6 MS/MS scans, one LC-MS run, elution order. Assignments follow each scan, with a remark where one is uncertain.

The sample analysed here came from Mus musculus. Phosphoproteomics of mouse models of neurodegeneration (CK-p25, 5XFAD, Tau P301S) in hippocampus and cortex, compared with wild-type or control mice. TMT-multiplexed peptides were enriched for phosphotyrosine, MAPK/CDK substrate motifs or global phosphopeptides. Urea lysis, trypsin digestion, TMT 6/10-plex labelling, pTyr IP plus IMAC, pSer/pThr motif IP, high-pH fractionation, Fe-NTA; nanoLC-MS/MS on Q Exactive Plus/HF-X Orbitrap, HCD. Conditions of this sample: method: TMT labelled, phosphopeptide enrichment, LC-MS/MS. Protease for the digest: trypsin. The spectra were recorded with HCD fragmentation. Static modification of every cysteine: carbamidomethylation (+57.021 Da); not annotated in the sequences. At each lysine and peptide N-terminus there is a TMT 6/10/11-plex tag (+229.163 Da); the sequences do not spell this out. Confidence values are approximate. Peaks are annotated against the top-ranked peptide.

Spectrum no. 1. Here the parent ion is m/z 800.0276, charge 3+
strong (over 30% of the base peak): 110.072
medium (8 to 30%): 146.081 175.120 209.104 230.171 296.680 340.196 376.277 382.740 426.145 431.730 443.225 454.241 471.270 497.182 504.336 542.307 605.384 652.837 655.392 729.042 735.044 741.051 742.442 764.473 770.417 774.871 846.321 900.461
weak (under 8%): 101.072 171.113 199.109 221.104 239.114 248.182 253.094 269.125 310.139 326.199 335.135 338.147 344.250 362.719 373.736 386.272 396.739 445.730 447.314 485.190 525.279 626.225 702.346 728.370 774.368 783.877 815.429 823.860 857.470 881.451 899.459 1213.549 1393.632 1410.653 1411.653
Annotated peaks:
imm(Q): 101.072
imm(H): 110.072
internal PT-CO: 171.113
y1: 175.120
internal PT: 199.109
cleaved tag: 230.171
b3-H3PO4 2+: 296.680
b4-H3PO4 2+: 340.196
b1: 386.272
b5-H3PO4 2+: 396.739
b5 2+: 445.730
y4-NH3: 454.241
y4: 471.270
y5-NH3: 525.279
y5: 542.307
y6: 655.392
y7: 770.417
y8-H2O: 881.451
y8: 899.459
y13-H3PO4: 1410.653
y13-H3PO4 isotope: 1411.653
Putative peptide: RHS(+79.97)SLPTES(+79.97)DEDIAPAQR
Confidence: uncertain
Lower-ranked matches: RHS(+79.97)SLPT(+79.97)ESDEDIAPAQR - outside chance; RHSS(+79.97)LPTES(+79.97)DEDIAPAQR - outside chance

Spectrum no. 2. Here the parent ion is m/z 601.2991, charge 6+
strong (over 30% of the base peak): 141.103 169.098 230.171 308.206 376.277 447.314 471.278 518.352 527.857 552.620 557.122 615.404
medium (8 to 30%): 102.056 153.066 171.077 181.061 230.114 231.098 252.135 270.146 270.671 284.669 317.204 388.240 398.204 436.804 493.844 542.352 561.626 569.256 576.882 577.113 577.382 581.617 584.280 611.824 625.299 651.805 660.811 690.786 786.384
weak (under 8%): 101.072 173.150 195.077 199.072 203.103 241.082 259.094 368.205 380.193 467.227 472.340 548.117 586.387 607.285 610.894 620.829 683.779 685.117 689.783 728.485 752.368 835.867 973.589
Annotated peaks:
imm(Q): 101.072
imm(E): 102.056
cleaved tag: 230.171
internal PAT-H2O: 252.135
internal PAT: 270.146
y4 2+: 308.206
b1: 317.204
y1: 376.277
b2: 388.240
internal PATQ: 398.204
y2: 447.314
b3-H3PO4: 471.278
y3: 518.352
b3: 569.256
y4: 615.404
b11-H3PO4 2+: 660.811
y5: 728.485
y8: 973.589
Putative peptide: SAT(+79.97)PATDGRAT(+79.97)PATEESTVPATQSSALPAAK
Confidence: uncertain
Lower-ranked matches: SAT(+79.97)PAT(+79.97)DGRATPATEESTVPATQSSALPAAK - outside chance; SAT(+79.97)PATDGRATPATEES(+79.97)TVPATQSSALPAAK - outside chance

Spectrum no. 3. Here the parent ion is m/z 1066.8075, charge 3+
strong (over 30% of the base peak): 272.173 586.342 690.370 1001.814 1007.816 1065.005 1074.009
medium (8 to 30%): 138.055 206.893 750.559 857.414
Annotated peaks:
y2: 272.173
b3: 586.342
y6: 690.370
b6-H3PO4: 857.414
Putative peptide: LQDSS(+79.97)DPDTGSEEEVSSRLS(+79.97)PPHSPR
Confidence: outside chance
Lower-ranked matches: LQDS(+79.97)SDPDTGSEEEVSSRLS(+79.97)PPHSPR - outside chance

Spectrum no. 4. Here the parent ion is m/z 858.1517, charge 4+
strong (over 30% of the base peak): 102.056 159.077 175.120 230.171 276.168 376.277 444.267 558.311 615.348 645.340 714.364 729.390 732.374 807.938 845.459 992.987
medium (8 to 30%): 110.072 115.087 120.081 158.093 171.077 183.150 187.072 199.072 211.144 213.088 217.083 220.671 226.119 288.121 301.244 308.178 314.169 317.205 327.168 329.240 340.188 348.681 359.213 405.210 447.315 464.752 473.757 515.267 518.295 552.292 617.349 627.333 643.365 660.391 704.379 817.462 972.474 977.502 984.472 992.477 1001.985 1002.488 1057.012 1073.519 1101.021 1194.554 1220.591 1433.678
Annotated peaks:
imm(E): 102.056
imm(F): 120.081
y1-NH3: 158.093
internal TG: 159.077
y1: 175.120
internal PL-CO: 183.150
internal GE: 187.072
internal ES-H2O: 199.072
internal PL: 211.144
internal PD: 213.088
internal ES: 217.083
internal PQ: 226.119
cleaved tag: 230.171
y2: 276.168
internal TGE: 288.121
a1: 301.244
y5 2+: 308.178
internal PQT: 327.168
b1: 329.240
internal PLE: 340.188
y3: 405.210
b2: 444.267
y4: 518.295
b3: 558.311
y5: 615.348
a4: 617.349
b4-H2O: 627.333
b4: 645.340
a5: 704.379
b5-H2O: 714.364
y6: 729.390
b5: 732.374
a6: 817.462
b6: 845.459
y8: 972.474
y17-H3PO4 2+: 992.477
y17-H3PO4 2+ isotope: 992.987
y18-H3PO4 2+: 1057.012
y9: 1073.519
y10: 1220.591
Putative peptide: VDNSSLTGESEPQTRS(+79.97)PDFTNENPLETR
Confidence: favoured
Lower-ranked matches: VDNSSLTGESEPQT(+79.97)RSPDFTNENPLETR - outside chance

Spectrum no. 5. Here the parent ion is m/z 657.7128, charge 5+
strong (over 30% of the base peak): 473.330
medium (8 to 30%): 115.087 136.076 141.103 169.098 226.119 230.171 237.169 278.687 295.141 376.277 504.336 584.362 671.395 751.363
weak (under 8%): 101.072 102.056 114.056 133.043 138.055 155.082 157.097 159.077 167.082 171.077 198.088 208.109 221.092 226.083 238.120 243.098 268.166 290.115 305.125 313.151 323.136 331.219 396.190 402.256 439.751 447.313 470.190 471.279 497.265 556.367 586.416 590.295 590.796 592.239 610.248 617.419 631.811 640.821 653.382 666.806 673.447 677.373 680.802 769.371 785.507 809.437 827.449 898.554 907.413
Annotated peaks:
imm(Q): 101.072
imm(E): 102.056
imm(C(cam)): 133.043
imm(Y): 136.076
internal PA-CO: 141.103
internal VG: 157.097
internal GT: 159.077
internal PA: 169.098
internal YG: 221.092
internal PQ: 226.119
cleaved tag: 230.171
y2 2+: 237.169
internal PAV: 268.166
internal PQS-H2O: 295.141
internal PQS: 313.151
b1: 331.219
y1: 376.277
b2: 402.256
b3-H3PO4: 471.279
y2: 473.330
b4-H3PO4: 584.362
y3: 586.416
b5-H3PO4: 671.395
y4: 673.447
b5-H2O: 751.363
b5: 769.371
y6: 898.554
Putative peptide: TAS(+79.97)ISSS(+79.97)PSEGTPAVGSYGCTPQSLPK
Confidence: uncertain
Lower-ranked matches: TAS(+79.97)ISSSPSEGT(+79.97)PAVGSYGCTPQSLPK - outside chance; TAS(+79.97)ISS(+79.97)SPSEGTPAVGSYGCTPQSLPK - outside chance; TAS(+79.97)ISSSPSEGTPAVGSYGCT(+79.97)PQSLPK - outside chance

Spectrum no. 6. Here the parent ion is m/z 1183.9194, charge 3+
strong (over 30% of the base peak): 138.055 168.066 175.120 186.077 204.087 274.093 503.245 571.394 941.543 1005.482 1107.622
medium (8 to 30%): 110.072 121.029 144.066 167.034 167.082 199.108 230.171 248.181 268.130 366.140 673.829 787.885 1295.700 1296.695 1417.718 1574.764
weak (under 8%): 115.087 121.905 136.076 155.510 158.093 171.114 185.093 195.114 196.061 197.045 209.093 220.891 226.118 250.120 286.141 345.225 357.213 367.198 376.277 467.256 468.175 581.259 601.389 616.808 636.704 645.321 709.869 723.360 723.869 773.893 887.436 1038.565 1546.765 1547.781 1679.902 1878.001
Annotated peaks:
y1-NH3: 158.093
y1: 175.120
cleaved tag: 230.171
internal GVE-H2O: 268.130
internal GVE: 286.141
y3: 345.225
b7 2+: 503.245
y5: 571.394
b9 2+: 616.808
b10 2+: 645.321
b11 2+: 673.829
b12 2+: 723.360
b13 2+: 787.885
y9: 941.543
b7: 1005.482
y11-H3PO4: 1107.622
y13-H3PO4: 1295.700
y13-H3PO4 isotope: 1296.695
a13: 1546.765
a13 isotope: 1547.781
b13: 1574.764
y17-H3PO4: 1679.902
y19-H3PO4: 1878.001
Putative peptide: RDTSSNDINGGVEPTPSTVSTPS(+79.97)PSADLLGLR
Confidence: probable